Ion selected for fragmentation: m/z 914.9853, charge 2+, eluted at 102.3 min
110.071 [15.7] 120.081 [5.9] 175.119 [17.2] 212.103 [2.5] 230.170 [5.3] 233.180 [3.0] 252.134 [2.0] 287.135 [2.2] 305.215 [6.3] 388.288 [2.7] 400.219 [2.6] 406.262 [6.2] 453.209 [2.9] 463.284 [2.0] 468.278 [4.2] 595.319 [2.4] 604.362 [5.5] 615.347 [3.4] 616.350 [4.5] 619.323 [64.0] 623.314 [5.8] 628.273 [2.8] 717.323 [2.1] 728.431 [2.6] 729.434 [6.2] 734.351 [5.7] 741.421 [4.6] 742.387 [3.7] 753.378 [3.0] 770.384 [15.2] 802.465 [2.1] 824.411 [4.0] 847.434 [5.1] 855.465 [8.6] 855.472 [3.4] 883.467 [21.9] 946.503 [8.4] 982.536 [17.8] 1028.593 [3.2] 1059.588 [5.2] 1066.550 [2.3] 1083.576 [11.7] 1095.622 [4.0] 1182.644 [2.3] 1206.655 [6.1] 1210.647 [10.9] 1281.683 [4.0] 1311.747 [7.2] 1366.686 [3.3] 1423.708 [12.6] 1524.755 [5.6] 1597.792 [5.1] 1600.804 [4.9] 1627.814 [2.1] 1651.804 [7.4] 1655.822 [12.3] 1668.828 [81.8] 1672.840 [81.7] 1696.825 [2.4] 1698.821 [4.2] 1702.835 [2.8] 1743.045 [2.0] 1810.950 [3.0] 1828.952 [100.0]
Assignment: [TMTpro]-TGC[Carbamidomethyl]FIVIDAMLER
How sure: confident
Modifications: a TMTpro tag on the N-terminus and carbamidomethylation on C3 | Precursor error: +0.7 ppm | Explained intensity: 51% | Cleavages seen: 10 of 12 | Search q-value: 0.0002 | Measured neutral mass: 1827.956 Da
Fragment matches: 1828.95 precursor; 619.32 y5; 883.47 b5; 982.54 b6; 175.12 y1; 770.38 b4; 1423.71 y12; 1210.65 b8; 946.50 y8; 305.22 tag ion; 406.26 b1; 1206.66 y10; 120.08 immonium F; 623.31 b3; 734.35 y6; 1059.59 y9; 847.43 y7; 1095.62 b7; 1281.68 b9; 742.39 a4; 855.47 a5; 1366.69 y11; 400.22 y3-NH3; 595.32 a3; 287.14 y2-NH3; 717.32 y6-NH3; 463.28 b2

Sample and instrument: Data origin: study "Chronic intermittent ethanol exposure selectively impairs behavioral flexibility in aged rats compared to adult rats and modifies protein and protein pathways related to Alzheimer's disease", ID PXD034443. This one is from Rattus norvegicus. Sample details: material: hippocampus; time: young adult (8 weeks old at start); tmt mix: ethanol gavage and water gavage rats; fraction: 7. Digestion was done with trypsin. Mass spectrometer: Q Exactive HF.